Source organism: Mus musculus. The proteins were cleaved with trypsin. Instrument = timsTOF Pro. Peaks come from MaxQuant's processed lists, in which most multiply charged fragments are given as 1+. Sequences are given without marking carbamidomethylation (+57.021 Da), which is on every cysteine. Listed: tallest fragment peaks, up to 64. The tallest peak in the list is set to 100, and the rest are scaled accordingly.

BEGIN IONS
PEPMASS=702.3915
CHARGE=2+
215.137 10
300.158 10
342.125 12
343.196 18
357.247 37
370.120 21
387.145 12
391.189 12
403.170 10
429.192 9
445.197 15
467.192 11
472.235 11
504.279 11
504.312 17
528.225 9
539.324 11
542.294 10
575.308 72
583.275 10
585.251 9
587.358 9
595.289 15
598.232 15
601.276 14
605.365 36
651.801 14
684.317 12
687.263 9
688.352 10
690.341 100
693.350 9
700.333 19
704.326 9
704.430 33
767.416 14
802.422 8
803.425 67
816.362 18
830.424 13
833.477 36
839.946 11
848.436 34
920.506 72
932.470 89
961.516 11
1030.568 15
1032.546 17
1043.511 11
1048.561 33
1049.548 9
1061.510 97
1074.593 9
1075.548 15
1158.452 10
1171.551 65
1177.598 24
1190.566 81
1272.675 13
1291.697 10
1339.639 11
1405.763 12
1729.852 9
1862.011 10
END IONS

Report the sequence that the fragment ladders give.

A precursor at m/z 702.3915 with charge 2+ means a neutral mass of 1402.768 Da.

y series, reading in from the C-terminus, initial value water plus a proton (19.018):
y ion 357.247: +338.229 = a gap (residues unknown)
y ion 504.312: +147.065 = F
y ion 605.365: +101.053 = T
y ion 704.430: +99.065 = V
y ion 833.477: +129.047 = E
y ion 920.506: +87.029 = S
y ion 1048.561: +128.055 = Q
y ion 1177.598: +129.037 = E
From the final y ion to the whole peptide (MH+): 226.18 = possibly L/I + L/I

Reading, N- to C-terminus: {226.18}EQSEVTF{338.229} (unresolved stretches are given as masses).

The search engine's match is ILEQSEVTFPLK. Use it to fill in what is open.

IL weighs 226.168, for the gap of 226.18.
PLK weighs 338.232, for the gap of 338.229.
Peptide mass: 1402.771 Da (calculated).

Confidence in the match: 99%
Annotation:
- 357.247: y3
- 504.312: y4
- 605.365: y5
- 704.430: y6
- 833.477: y7
- 920.506: y8
- 1048.561: y9
- 1177.598: y10
- 700.333: b6
- 587.358: y5-18
- 1030.568: y9-18
- 1272.675: y11-18